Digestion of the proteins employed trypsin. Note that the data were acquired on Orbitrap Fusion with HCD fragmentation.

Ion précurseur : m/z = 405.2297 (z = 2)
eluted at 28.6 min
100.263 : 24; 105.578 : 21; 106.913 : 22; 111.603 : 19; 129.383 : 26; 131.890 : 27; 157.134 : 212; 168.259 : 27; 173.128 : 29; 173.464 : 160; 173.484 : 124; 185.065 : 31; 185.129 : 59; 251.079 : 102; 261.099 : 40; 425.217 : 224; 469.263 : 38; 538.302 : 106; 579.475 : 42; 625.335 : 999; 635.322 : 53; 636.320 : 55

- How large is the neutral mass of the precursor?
  808.445 Da. Working: subtract the proton mass 1.00728 from the m/z, then multiply by 2.

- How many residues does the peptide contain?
  It has 7 residues.

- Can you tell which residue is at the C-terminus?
  Arginine, written R.

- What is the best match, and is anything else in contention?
  ALSISYR, probability 85%

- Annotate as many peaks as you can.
  y3 = 425.217; y4 = 538.302; y5 = 625.335; b2 = 185.129; a2 = 157.134

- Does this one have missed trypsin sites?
  None were missed.

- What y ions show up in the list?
  y3, y4 and y5.

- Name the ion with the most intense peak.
  For m/z 625.335, the assignment is y5: the last 5 residues (SISYR), charge 1+.